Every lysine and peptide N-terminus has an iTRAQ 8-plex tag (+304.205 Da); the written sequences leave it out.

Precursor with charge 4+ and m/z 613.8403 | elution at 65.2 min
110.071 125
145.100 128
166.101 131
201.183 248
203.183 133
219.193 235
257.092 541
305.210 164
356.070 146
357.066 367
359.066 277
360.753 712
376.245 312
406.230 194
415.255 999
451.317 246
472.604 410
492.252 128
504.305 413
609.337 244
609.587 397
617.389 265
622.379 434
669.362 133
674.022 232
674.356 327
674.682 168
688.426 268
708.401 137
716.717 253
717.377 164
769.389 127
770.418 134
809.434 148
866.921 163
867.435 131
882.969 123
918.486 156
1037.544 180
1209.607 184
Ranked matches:
#1 AAGLAFSDGDHRTEIRK (99%)
Formula: C92[13C]14H174N32[15N]2O32 | Calculated monoisotopic mass: 2451.3444 Da | Precursor mass error: -5.0 ppm | Intensity explained: 60% | Bonds covered: 10 of 16
Marked peaks:
110.071 125 immonium H
145.100 128 ?
166.101 131 ?
201.183 248 ?
203.183 133 ?
219.193 235 ?
257.092 541 ?
305.210 164 intact tag
356.070 146 ?
357.066 367 ?
359.066 277 ?
360.753 712 y3++
376.245 312 b1+
406.230 194 ?
415.255 999 y7+++
451.317 246 y1+
472.604 410 y9+++
492.252 128 ?
504.305 413 b3+
609.337 244 precursor-H2O++++
609.587 397 precursor-NH3++++
617.389 265 b4+
622.379 434 y7++
669.362 133 y15+++
674.022 232 ?
674.356 327 ?
674.682 168 ?
688.426 268 b5+
708.401 137 y9++
716.717 253 ?
717.377 164 ?
769.389 127 ?
770.418 134 ?
809.434 148 y11++
866.921 163 b14++
867.435 131 ?
882.969 123 y12++
918.486 156 y13++
1037.544 180 b8+
1209.607 184 b10+

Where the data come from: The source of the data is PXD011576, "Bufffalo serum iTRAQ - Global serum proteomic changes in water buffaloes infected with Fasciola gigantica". In terms of species, the sample is from Bos taurus. Proteolysis: trypsin. Note that the data were acquired on LTQ Orbitrap with HCD fragmentation.